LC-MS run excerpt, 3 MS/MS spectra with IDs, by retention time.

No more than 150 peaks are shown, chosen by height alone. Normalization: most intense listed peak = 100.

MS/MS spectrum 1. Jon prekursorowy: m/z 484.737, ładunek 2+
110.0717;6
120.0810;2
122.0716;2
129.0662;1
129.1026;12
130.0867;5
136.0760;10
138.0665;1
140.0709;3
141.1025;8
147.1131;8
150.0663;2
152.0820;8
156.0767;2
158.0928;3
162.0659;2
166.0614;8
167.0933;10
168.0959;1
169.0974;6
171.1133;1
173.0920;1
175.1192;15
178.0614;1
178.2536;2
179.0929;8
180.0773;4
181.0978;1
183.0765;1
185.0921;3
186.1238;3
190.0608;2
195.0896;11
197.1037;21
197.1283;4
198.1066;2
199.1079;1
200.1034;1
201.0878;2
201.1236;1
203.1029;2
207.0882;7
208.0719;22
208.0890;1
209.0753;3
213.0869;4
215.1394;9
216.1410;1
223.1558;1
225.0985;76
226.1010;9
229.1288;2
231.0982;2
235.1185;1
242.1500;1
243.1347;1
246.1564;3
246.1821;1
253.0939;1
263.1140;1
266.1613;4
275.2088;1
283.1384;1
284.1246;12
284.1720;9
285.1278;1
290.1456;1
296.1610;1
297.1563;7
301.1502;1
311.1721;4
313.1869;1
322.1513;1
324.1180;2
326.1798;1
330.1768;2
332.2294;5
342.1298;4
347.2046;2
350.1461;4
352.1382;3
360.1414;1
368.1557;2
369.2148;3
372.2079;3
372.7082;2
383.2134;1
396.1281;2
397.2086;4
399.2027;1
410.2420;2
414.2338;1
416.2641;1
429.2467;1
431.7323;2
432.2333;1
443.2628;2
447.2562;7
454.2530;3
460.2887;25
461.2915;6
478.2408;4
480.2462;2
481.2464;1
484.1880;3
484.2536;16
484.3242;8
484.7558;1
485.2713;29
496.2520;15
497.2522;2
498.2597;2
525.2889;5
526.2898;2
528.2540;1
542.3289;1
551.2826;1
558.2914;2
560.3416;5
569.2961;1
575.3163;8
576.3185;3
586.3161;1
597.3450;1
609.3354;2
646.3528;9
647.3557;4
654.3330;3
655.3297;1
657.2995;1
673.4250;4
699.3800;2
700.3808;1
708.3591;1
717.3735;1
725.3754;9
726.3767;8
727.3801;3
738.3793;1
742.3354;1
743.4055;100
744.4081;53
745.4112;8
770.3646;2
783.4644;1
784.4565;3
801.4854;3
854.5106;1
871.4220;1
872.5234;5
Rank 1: ETEIPDHK (fairly confident, 90%)
Bond coverage: 6 of 7
Fragment annotation: {"110.0717": "Imm-H", "129.1026": "y(1)-H2O+", "130.0867": "y(1)-NH3+", "147.1131": "y(1)+", "203.1029": "a(2)+", "213.0869": "b(2)-H2O+", "231.0982": "b(2)+", "266.1613": "y(2)-H2O+", "284.1720": "y(2)+", "342.1298": "b(3)-H2O+", "360.1414": "b(3)+", "399.2027": "y(3)+", "478.2408": "y(4)-H2O+", "496.2520": "y(4)+", "497.2522": "y(4)+ 13C", "609.3354": "y(5)+", "738.3793": "y(6)+"}
Apparently also in the isolation window: PAQILDGKK, charge 2, m/z 485.29; its peaks: b(2)+ 169.0974, y(2)+ 275.2088, b(3)+ 297.1563, y(3)+ 332.2294, b(4)+ 410.2420, y(4)+ 447.2562, y(5)+ 560.3416, y(6)+ 673.4250, y(7)+ 801.4854, y(8)+ 872.5234

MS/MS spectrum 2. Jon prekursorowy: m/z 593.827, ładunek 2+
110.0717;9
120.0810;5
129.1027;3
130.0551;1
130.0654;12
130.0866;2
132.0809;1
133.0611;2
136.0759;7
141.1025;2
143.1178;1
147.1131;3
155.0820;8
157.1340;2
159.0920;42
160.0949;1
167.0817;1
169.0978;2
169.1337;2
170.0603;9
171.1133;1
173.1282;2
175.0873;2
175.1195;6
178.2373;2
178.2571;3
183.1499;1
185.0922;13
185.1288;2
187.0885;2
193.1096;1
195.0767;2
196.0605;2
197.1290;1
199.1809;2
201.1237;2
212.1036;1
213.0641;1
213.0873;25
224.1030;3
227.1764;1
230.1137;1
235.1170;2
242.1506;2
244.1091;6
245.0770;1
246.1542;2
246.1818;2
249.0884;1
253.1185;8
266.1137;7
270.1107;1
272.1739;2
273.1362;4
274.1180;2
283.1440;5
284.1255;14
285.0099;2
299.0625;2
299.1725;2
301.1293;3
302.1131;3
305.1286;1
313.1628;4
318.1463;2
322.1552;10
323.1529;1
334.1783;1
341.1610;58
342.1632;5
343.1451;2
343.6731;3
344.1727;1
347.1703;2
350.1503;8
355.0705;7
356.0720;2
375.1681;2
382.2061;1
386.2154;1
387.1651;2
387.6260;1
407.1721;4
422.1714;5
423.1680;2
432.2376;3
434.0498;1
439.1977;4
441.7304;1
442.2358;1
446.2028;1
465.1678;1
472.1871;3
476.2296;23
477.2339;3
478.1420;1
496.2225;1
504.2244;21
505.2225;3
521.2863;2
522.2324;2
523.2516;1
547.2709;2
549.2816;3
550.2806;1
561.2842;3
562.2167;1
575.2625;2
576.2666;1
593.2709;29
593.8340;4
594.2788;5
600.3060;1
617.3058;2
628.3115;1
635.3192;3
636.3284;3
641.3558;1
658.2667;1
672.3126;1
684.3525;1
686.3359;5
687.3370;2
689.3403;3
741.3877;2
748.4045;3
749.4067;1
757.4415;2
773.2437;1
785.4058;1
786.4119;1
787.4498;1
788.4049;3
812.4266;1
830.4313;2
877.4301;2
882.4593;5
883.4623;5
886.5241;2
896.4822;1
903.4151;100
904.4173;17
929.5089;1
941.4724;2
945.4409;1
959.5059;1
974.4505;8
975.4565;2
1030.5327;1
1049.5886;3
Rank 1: HYVDILAEVK (fairly confident, 90%)
Bond coverage: 8 of 9
Fragment annotation: {"110.0717": "Imm-H", "129.1027": "y(1)-H2O+", "130.0866": "y(1)-NH3+", "136.0759": "Imm-Y", "147.1131": "y(1)+", "246.1818": "y(2)+", "273.1362": "a(2)+", "301.1293": "b(2)+", "628.3115": "b(5)+", "741.3877": "b(6)+", "787.4498": "y(7)+", "812.4266": "b(7)+", "886.5241": "y(8)+", "941.4724": "b(8)+", "1049.5886": "y(9)+"}
Apparently also in the isolation window: HPDTALIFPVHYNPR, charge 3, m/z 592.98; its peaks: y(1)+ 175.1195, b(2)+ 235.1170, y(2)+ 272.1739, y(3)+ 386.2154, b(5)+ 522.2324, y(4)+ 549.2816, b(6)+ 635.3192, y(5)+ 686.3359, y(6)+ 785.4058, y(7)+ 882.4593

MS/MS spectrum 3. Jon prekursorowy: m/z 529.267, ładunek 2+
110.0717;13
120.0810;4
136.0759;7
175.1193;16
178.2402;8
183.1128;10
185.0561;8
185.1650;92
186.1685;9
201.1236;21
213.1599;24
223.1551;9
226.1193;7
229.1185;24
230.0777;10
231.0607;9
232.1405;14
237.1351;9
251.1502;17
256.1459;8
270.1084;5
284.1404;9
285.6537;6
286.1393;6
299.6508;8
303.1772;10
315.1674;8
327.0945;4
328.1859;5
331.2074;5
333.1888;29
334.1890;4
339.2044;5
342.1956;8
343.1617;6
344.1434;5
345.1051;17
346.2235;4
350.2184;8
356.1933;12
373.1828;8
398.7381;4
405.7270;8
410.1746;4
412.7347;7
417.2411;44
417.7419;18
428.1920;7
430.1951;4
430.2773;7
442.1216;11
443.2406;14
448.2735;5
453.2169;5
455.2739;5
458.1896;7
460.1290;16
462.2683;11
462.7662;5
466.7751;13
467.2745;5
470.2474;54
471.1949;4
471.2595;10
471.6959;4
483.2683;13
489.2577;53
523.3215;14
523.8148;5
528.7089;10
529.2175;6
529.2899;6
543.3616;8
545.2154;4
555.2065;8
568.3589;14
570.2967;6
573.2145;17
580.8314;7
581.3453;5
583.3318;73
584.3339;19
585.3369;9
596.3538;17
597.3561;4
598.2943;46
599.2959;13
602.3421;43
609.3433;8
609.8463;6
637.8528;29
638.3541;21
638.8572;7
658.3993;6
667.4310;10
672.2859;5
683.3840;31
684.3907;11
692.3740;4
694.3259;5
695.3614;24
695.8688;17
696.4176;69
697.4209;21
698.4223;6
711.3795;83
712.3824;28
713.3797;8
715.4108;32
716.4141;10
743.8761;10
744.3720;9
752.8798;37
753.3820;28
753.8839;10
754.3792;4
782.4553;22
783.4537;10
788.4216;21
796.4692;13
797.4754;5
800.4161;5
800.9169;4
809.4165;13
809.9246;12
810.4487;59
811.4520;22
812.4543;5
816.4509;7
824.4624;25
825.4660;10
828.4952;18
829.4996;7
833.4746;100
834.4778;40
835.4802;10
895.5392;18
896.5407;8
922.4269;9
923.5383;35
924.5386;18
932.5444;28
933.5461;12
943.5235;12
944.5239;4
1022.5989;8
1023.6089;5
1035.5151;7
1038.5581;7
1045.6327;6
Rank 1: DGPWLWAGR (fairly confident, 90%)
Bond coverage: 7 of 8
Fragment annotation: {"175.1193": "y(1)+", "232.1405": "y(2)+", "270.1084": "b(3)+", "303.1772": "y(3)+", "443.2406": "y(7)++", "489.2577": "y(4)+", "602.3421": "y(5)+", "788.4216": "y(6)+"}
Apparently also in the isolation window: VLDTRPQLVIDDGGDLVHLLHTGR, charge 5, m/z 528.69; its peaks: b(2)+ 213.1599, b(3)+ 328.1859, y(3)+ 333.1888, y(4)+ 470.2474, y(5)+ 583.3318, b(5)+ 585.3369, y(6)+ 696.4176, b(7)+ 810.4487, y(7)+ 833.4746, b(8)+ 923.5383, y(8)+ 932.5444, b(9)+ 1022.5989, y(9)+ 1045.6327

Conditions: This sample is of Moorella thermoacetica ATCC 39073 origin. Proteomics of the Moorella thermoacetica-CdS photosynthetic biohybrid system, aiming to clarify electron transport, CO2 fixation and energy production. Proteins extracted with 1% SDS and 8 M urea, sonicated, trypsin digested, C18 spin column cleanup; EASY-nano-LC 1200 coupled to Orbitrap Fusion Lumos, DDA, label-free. Experimental condition: strain: ATCC 39073. The proteins had been digested by trypsin. Tandem mass spectra were obtained on Orbitrap Fusion Lumos by means of HCD fragmentation.